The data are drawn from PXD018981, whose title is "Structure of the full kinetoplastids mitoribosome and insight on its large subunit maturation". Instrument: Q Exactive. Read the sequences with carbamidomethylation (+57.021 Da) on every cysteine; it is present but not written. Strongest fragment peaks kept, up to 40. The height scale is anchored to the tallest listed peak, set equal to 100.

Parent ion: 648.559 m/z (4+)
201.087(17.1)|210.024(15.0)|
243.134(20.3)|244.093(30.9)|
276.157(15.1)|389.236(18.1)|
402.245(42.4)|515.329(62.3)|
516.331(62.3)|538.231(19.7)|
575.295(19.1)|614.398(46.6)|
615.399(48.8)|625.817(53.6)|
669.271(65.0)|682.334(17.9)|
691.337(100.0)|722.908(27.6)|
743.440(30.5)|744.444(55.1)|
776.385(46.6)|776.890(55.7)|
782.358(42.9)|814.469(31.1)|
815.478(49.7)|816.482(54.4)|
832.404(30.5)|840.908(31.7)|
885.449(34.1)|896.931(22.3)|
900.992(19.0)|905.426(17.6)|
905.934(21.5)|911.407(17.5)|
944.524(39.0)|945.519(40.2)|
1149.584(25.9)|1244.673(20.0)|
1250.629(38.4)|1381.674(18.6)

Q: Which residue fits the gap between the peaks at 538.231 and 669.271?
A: The spacing of 131.040 matches methionine (M), whose residue mass is 131.040.

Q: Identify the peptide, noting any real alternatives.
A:
#1 M(ox)KDFMLEEGIMTDEEMKKLEK	fairly high
#2 MKDFM(ox)LEEGIMTDEEMKKLEK	very low
The doubt is over which residue is modified.

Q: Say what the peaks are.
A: 243.13 LE internal, 276.16 y(2), 389.24 y(3), 538.23 b(4), 575.30 y(9)(2+), 625.82 y(10)(2+), 669.27 b(5), 682.33 y(11)-H2O(2+), 691.34 y(11)(2+), 776.39 y(13)(2+), 776.89 y(13)(2+) 13C, 782.36 b(6), 832.40 y(14)-NH3(2+), 840.91 y(14)(2+), 896.93 y(15)-NH3(2+), 905.43 y(15)(2+), 905.93 y(15)(2+) 13C, 911.41 b(7), 1149.58 y(9), 1250.63 y(10), 1381.67 y(11)

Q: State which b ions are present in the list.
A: b4, b5, b6 and b7.

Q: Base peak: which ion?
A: The peak at m/z 691.337 belongs to y(11)(2+), i.e. the last 11 residues (MTDEEMKKLEK), charge 2+.

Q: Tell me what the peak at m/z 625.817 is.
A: The signal at m/z 625.817 is annotated y(10)(2+): the last 10 residues (TDEEMKKLEK), charge 2+.